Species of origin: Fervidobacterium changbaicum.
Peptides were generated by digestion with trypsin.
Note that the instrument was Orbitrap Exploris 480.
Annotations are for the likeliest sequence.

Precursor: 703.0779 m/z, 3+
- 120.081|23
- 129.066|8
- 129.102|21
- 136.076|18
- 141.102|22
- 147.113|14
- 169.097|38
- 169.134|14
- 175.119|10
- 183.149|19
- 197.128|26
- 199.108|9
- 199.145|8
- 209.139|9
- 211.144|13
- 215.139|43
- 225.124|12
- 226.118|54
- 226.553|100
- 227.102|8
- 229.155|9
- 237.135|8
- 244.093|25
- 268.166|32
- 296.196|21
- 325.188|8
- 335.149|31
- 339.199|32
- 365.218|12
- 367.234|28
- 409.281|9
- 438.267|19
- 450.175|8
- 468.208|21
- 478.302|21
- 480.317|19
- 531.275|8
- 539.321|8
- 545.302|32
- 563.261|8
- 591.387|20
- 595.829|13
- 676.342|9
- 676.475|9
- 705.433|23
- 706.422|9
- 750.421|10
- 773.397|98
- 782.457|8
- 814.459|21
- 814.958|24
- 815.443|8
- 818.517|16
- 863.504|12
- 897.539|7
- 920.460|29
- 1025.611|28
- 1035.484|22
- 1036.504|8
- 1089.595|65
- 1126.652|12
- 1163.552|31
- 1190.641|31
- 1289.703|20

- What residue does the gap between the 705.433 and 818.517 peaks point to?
  The residue matching the gap of 113.084 is leucine or isoleucine (L/I), residue mass 113.084.

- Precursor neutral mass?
  2106.212 Da, calculated as (m/z − 1.00728) × 3.

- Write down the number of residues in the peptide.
  It has 19 residues.

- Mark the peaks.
  y1 +K (147.113) | y5++ (325.188) | y6 +T (750.421) | y7 +L (863.504) | y9 +PE (1089.595) | y9++ (545.302) | y10 +T (1190.641) | y10++ (595.829) | y11 +V (1289.703) | y14++ +PQI (814.459) | b2 +AP (169.097) | b3 +V (268.166) | b4 +V (367.234) | b5 +L (480.317) | b7 +PQ (705.433) | b8 +I (818.517) | y1-H2O (129.102) | y10-CH4SO (1126.652) | y14-CH4SO++ (782.457) | a2 (141.102) | internal-PVV (296.196) | internal-PVVL (409.281) | internal-PQIVT (539.321) | y14++ M+1 (814.958)

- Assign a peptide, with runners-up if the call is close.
  APVVLPQIVTPELTNM[+15.9949]LKK
Posterior probability: 0.99
Looks chimeric with: ELGADFPIIDC[+57.0215]R, charge 2, m/z 703.34; its peaks: y1 (175.119) | y2 (335.149) | y3 (450.175) | y4 (563.261) | y5 (676.342) | y6 (773.397) | y7 (920.460) | y10 (1163.552)